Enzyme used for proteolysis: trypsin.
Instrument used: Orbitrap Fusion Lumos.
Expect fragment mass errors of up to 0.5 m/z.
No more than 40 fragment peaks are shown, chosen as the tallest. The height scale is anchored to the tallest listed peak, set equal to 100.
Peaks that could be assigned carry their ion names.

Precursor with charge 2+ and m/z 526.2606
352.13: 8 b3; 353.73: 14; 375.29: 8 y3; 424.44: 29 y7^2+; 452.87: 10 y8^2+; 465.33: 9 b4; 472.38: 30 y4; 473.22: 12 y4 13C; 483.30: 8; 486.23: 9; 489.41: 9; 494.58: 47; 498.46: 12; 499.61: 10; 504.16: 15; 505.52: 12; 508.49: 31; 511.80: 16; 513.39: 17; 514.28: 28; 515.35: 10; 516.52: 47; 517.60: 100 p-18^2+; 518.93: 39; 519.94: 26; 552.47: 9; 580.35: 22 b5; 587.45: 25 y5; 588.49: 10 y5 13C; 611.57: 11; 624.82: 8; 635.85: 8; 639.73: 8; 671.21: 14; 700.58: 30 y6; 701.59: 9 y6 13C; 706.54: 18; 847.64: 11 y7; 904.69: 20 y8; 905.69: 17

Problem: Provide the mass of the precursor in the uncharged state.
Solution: 1050.507 Da, where the mass equals 2 times (m/z − 1.00728).

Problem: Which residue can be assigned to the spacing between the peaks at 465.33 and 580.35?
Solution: For a gap of 115.02, the match is aspartate (D), with residue mass 115.03.

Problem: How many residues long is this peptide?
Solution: It contains 9 residues.

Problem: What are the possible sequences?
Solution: FGM(+15.99)LDPVEK (prob. 99%)

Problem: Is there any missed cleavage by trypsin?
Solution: It has none.

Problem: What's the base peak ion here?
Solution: m/z 517.60 corresponds to p-18^2+, i.e. the whole peptide after loss of water.

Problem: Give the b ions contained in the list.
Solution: b3, b4 and b5.